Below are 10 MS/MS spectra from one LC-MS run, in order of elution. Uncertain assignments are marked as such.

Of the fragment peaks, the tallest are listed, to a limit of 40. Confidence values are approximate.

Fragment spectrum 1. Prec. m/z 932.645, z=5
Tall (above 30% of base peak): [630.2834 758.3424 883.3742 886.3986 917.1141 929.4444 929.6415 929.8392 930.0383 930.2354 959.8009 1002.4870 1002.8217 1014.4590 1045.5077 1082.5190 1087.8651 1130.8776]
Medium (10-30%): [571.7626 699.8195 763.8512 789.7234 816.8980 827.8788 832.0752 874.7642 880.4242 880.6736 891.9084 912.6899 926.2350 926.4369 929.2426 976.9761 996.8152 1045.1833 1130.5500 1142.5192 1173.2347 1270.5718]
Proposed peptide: RSEEQQQQQQQQQQQQQQQQRPPPSSTSSSVADNNRPPSR - fairly confident
Mods: none
Molecular formula: C184H300N70O73
Order not fixed by the main ion series: R1-Q5, Q16-R21, P22-R40
Fragment annotation: 976.9761 y19++, 917.1141 y25+++, 959.8009 y26+++, 1002.4870 y27+++, 1045.1833 y28+++, 1087.8651 y29+++, 1130.5500 y30+++, 1173.2347 y31+++, 630.2834 b5, 758.3424 b6, 886.3986 b7, 1014.4590 b8, 1142.5192 b9, 571.7626 b9++, 1270.5718 b10, 699.8195 b11++, 763.8512 b12++, 827.8788 b13++, 891.9084 b14++, 929.2426 p-NH3^5, 929.4444 p-NH3^5 isotope, 929.6415 p-NH3^5 2nd isotope, 929.8392 p-NH3^5 3rd isotope, 1002.8217 y27+++ isotope, 1130.8776 y30+++ isotope

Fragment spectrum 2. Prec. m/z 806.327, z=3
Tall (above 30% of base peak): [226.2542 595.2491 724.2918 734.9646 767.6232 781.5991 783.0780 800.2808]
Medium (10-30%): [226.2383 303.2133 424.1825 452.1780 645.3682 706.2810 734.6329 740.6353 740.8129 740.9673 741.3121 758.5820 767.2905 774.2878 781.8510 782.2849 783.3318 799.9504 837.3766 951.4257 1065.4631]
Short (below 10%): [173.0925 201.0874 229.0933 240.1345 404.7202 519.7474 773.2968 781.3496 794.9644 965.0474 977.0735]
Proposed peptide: SGSGYENSNNNNNNNIEPSS(ph)PK - leaning; SGSGYENSNNNNNNNIEPS(ph)SPK - doubtful
The site of the modification is ambiguous.
Fragment annotation (top candidate): 595.2491 y5, 724.2918 y6, 837.3766 y7, 951.4257 y8, 1065.4631 y9, 452.1780 b5, 706.2810 y6-H2O, 424.1825 a5

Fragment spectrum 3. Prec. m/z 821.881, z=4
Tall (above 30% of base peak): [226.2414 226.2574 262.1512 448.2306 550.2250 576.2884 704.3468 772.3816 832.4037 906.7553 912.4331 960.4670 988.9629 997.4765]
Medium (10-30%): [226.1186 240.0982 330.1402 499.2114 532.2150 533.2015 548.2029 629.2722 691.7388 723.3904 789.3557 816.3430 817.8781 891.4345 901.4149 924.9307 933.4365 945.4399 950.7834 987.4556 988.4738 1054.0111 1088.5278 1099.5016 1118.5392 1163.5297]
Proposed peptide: GYSQNPQQM(ox)QLQQQHQQQQQQQQWSR - fairly confident
Mods: oxidation on M9
Molecular formula: C135H206N48O47S
Order not fixed by the main ion series: G1-N5, P6-Q10, Q13-Q18, S25-R26
Fragment annotation: 262.1512 y2, 448.2306 y3, 576.2884 y4, 704.3468 y5, 832.4037 y6, 960.4670 y7, 1088.5278 y8, 933.4365 y14++, 997.4765 y15++, 1054.0111 y16++, 912.4331 y21+++, 550.2250 b5, 924.9307 y14-NH3++, 988.4738 y15-H2O++, 988.9629 y15-NH3++, 532.2150 b5-H2O, 533.2015 b5-NH3, 629.2722 b6-H2O, 226.1186 PQ internal, 330.1402 SQN internal

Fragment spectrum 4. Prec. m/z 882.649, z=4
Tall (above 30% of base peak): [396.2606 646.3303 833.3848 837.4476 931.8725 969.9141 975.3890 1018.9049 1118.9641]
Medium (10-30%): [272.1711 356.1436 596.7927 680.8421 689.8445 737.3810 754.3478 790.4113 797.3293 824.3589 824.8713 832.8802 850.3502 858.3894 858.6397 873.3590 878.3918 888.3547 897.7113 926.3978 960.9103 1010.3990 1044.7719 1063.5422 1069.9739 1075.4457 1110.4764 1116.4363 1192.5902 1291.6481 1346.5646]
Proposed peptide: KAPVPQSEPEEVSLSSSSSSSSSENEGNEPT(ph)RK - doubtful; KAPVPQSEPEEVSLSSSSSSSSS(ph)ENEGNEPTRK - doubtful; KAPVPQSEPEEVSLSSSSSSS(ph)SSENEGNEPTRK - doubtful; KAPVPQSEPEEVSLSSSSSSSS(ph)SENEGNEPTRK - doubtful
The site of the modification is ambiguous.
Fragment annotation (top candidate): 824.3589 y6, 888.3547 y16++, 931.8725 y17++, 975.3890 y18++, 1018.9049 y19++, 1075.4457 y20++, 1118.9641 y21++, 897.7113 y25+++, 1044.7719 y29+++, 396.2606 b4, 837.4476 b8, 1063.5422 b10, 1192.5902 b11, 596.7927 b11++, 1291.6481 b12, 646.3303 b12++, 689.8445 b13++, 926.3978 y18-H3PO4++, 969.9141 y19-H3PO4++, 1010.3990 y19-NH3++, 1069.9739 y21-H3PO4++, 680.8421 b13-H2O++, 737.3810 b14-H2O++, 878.3918 p-NH3++++, 356.1436 EPE internal

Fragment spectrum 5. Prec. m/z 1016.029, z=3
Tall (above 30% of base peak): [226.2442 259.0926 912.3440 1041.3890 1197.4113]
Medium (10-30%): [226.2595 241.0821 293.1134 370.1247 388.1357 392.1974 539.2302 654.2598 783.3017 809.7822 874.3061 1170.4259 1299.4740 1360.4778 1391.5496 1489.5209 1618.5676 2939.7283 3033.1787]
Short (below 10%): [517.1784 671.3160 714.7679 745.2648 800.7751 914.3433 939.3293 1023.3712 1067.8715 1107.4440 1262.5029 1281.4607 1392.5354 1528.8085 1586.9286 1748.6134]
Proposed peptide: GEFSLHS(ph)DDEYEEEEEEEEDM(ox)NMK - fairly confident; GEFS(ph)LHSDDEYEEEEEEEEDM(ox)NMK - doubtful; GEFSLHS(ph)DDEYEEEEEEEEDMNM(ox)K - doubtful
The site of the modification is ambiguous.
Mods: phosphorylation on S7 and oxidation on M21
Molecular formula: C120H173N28O59PS2
Order not fixed by the main ion series: G1-H6, S7-E10, N22-K24
Fragment annotation (top candidate): 392.1974 y3, 539.2302 y4, 654.2598 y5, 783.3017 y6, 912.3440 y7, 1041.3890 y8, 1170.4259 y9, 1299.4740 y10, 714.7679 y11++, 671.3160 b6, 1197.4113 b10, 1360.4778 b11, 1489.5209 b12, 745.2648 b12++, 1618.5676 b13, 809.7822 b13++, 874.3061 b14++, 1067.8715 b17++, 1023.3712 y8-H2O, 1281.4607 y10-H2O, 1262.5029 b11-H3PO4, 1391.5496 b12-H3PO4, 800.7751 b13-H2O++, 241.0821 EE-H2O internal, 259.0926 EE internal, 293.1134 EY internal, 370.1247 EEE-H2O internal, 388.1357 EEE internal, 517.1784 EEEE internal

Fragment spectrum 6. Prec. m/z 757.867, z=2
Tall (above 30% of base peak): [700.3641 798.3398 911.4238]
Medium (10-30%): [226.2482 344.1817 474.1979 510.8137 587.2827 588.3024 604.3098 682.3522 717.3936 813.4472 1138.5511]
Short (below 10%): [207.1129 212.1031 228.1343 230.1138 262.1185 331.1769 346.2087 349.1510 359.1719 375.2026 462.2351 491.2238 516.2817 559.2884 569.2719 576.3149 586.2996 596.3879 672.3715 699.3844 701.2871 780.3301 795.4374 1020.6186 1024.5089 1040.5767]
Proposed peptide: AASFNIIPSS(ph)TGAAK - tentative; AASFNIIPSST(ph)GAAK - doubtful; AASFNIIPS(ph)STGAAK - doubtful
The site of the modification is ambiguous.
Fragment annotation (top candidate): 346.2087 y4, 701.2871 y7, 798.3398 y8, 911.4238 y9, 1024.5089 y10, 1138.5511 y11, 230.1138 b3, 491.2238 b5, 604.3098 b6, 717.3936 b7, 516.2817 y6-H3PO4, 780.3301 y8-H2O, 813.4472 y9-H3PO4, 1040.5767 y11-H3PO4, 212.1031 b3-H2O, 359.1719 b4-H2O, 474.1979 b5-NH3, 586.2996 b6-H2O, 587.2827 b6-NH3, 699.3844 b7-H2O, 700.3641 b7-NH3, 576.3149 a6, 228.1343 NI internal, 262.1185 FN internal, 349.1510 SFN internal, 375.2026 FNI internal, 462.2351 SFNI internal

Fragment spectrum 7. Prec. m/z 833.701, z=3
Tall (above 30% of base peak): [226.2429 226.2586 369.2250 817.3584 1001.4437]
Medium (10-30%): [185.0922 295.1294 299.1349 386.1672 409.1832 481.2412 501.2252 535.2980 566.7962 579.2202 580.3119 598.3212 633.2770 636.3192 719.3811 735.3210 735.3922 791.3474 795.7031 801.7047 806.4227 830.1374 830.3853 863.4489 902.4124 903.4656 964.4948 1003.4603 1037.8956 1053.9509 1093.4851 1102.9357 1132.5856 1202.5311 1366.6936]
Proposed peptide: S(ph)ASASIVSDQLSANSPSPSPS(ph)PPR - tentative; SAS(ph)ASIVSDQLSANSPSPSPS(ph)PPR - doubtful; SASAS(ph)IVSDQLSANSPSPSPS(ph)PPR - doubtful
The site of the modification is ambiguous.
Fragment annotation (top candidate): 369.2250 y3, 633.2770 y5, 817.3584 y7, 409.1832 y7++, 1001.4437 y9, 501.2252 y9++, 1202.5311 y11, 902.4124 y17++, 535.2980 y5-H3PO4, 719.3811 y7-H3PO4, 806.4227 y8-H3PO4, 903.4656 y9-H3PO4, 299.1349 b4-H3PO4, 386.1672 b5-H3PO4, 579.2202 b6-H2O, 598.3212 b7-H3PO4, 185.0922 SP internal

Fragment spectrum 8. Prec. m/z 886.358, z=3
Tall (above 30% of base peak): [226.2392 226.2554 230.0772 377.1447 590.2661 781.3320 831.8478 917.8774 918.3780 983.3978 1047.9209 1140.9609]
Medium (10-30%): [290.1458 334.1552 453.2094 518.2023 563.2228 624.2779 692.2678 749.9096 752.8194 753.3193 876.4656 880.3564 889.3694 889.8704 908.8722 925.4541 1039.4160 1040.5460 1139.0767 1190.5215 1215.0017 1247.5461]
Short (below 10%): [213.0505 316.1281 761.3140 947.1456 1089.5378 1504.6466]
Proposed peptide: DNFWEMGDTGPC(cam)GPC(cam)TEIHYDR - confident
Mods: carbamidomethylation on C12 and carbamidomethylation on C15
Molecular formula: C112H157N31O39S3
Order not fixed by the main ion series: D1-N2, P11-C12, P14-I18, D21-R22
Fragment annotation: 290.1458 y2, 453.2094 y3, 590.2661 y4, 1190.5215 y9, 1247.5461 y10, 624.2779 y10++, 752.8194 y12++, 781.3320 y13++, 831.8478 y14++, 889.3694 y15++, 917.8774 y16++, 983.3978 y17++, 1047.9209 y18++, 1140.9609 y19++, 230.0772 b2, 377.1447 b3, 563.2228 b4, 692.2678 b5, 908.8722 y16-H2O++, 1039.4160 y18-NH3++, 213.0505 b2-NH3, 880.3564 p-H2O+++, 316.1281 WE internal, 334.1552 FW internal, 753.3193 y12++ isotope, 889.8704 y15++ isotope, 918.3780 y16++ isotope

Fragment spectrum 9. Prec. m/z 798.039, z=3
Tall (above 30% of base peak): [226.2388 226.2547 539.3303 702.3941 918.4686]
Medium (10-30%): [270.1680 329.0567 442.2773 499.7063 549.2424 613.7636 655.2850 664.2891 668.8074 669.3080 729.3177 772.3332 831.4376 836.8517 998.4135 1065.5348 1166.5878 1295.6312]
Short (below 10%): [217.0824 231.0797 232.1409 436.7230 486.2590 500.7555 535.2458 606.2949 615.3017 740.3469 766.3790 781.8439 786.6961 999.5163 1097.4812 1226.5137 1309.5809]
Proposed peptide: M(ox)T(ph)PTKPM(ox)VVETFSEYPPLGR - fairly confident
Mods: oxidation on M1, phosphorylation on T2 and oxidation on M7
Molecular formula: C103H163N24O35PS2
Order not fixed by the main ion series: M1-T2, P3-V8, P17-L18, G19-R20
Fragment annotation: 232.1409 y2, 442.2773 y4, 539.3303 y5, 270.1680 y5++, 702.3941 y6, 831.4376 y7, 918.4686 y8, 1065.5348 y9, 1166.5878 y10, 1295.6312 y11, 329.0567 b2, 998.4135 b8, 499.7063 b8++, 1097.4812 b9, 549.2424 b9++, 1226.5137 b10, 613.7636 b10++, 664.2891 b11++, 231.0797 b2-H3PO4, 615.3017 b11-H3PO4++, 655.2850 b11-H2O++, 729.3177 b12-NH3++, 772.3332 b13-H2O++, 836.8517 b14-H2O++, 217.0824 SE internal

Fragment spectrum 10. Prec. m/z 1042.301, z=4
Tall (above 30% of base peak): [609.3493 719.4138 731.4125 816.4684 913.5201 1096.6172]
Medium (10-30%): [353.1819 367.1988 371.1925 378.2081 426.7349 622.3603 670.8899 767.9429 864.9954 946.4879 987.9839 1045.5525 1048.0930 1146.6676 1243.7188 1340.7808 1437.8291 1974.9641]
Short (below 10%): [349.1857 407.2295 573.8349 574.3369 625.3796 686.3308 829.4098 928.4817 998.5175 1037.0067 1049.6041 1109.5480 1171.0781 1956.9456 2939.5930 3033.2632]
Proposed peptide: EIQIDTFVVKPSS(ph)PPQQPPATPPPPPPPPPVEVPQKPR - leaning; EIQIDTFVVKPS(ph)SPPQQPPATPPPPPPPPPVEVPQKPR - doubtful
The site of the modification is ambiguous.
Fragment annotation (top candidate): 625.3796 y5, 1049.6041 y9, 1146.6676 y10, 573.8349 y10++, 1243.7188 y11, 622.3603 y11++, 1340.7808 y12, 670.8899 y12++, 1437.8291 y13, 719.4138 y13++, 767.9429 y14++, 816.4684 y15++, 864.9954 y16++, 913.5201 y17++, 609.3493 y17+++, 1048.0930 y20++, 1096.6172 y21++, 731.4125 y21+++, 998.5175 y28+++, 371.1925 b3, 946.4879 b8, 1045.5525 b9, 1974.9641 b17, 987.9839 b17++, 1171.0781 b21++, 353.1819 b3-H2O, 829.4098 b7-H2O, 928.4817 b8-H2O, 1956.9456 b17-H2O, 367.1988 PPAT internal, 574.3369 y10++ isotope

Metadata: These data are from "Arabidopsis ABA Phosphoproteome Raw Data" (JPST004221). The material is from Arabidopsis thaliana. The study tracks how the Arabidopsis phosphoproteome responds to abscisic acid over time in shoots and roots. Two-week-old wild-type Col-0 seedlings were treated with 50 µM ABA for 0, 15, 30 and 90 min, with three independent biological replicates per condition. Recorded for this sample: strain: Col-0; genotype: wild type; material: root; treatment: abscisic acid (ABA); dose: 50 µM; time: 0 min; extract: phosphopeptide enrichment (HAMMOC). Digestion of the proteins employed trypsin. The mass spectrometer used was Q Exactive, with HCD as the fragmentation method.